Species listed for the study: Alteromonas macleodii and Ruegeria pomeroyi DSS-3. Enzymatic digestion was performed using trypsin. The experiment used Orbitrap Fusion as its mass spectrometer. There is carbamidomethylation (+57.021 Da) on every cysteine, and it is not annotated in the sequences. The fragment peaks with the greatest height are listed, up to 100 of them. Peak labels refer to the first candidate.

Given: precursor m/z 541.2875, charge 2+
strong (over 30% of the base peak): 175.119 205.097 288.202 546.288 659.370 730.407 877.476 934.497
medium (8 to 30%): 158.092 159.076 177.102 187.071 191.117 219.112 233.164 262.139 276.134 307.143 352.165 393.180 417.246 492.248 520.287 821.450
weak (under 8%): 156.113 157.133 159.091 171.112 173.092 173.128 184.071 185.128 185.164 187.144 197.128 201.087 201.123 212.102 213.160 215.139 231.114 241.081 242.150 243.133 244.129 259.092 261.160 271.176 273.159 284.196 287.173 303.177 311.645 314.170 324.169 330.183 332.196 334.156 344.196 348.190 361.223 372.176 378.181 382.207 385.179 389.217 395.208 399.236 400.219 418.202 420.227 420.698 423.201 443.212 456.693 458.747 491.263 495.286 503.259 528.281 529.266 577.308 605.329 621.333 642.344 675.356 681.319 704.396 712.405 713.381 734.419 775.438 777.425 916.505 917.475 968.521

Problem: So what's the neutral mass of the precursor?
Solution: The neutral mass is 1080.560 Da, from (m/z − 1.00728) × 2.

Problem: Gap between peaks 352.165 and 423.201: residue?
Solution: A difference of 71.036 is observed; it matches alanine (A), residue mass 71.037.

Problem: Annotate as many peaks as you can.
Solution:
  175.12 y(1) +R
  288.20 y(2) +I
  417.25 y(3) +E
  546.29 y(4) +E
  659.37 y(5) +L
  730.41 y(6) +A
  877.48 y(7) +F
  934.50 y(8) +G
  205.10 b(2) +FG
  352.17 b(3) +F
  423.20 b(4) +A
  158.09 y(1)-NH3
  271.18 y(2)-NH3
  399.24 y(3)-H2O
  400.22 y(3)-NH3
  528.28 y(4)-H2O
  529.27 y(4)-NH3
  642.34 y(5)-NH3
  713.38 y(6)-NH3
  917.48 y(8)-NH3
  458.75 y(8)-H2O^2
  334.16 b(3)-H2O
  177.10 a(2)
  324.17 a(3)
  395.21 a(4)
  157.13 internal AL-CO
  185.13 internal AL
  191.12 internal FA-CO
  215.14 internal LE-CO
  219.11 internal FA
  241.08 internal EE-H2O
  243.13 internal LE
  259.09 internal EE
  276.13 internal GFA
  314.17 internal ALE
  332.20 internal FAL
  372.18 internal LEE
  389.22 internal GFAL
  443.21 internal ALEE

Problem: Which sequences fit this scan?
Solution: FGFALEEIR (confidence 99%)
Probably co-isolated: GELGSGLGTAAVIVMDK (3+), giving b(2) 187.07, y(2) 262.14, y(3) 393.18, y(4) 492.25, y(5) 605.33, y(6) 704.40, y(7) 775.44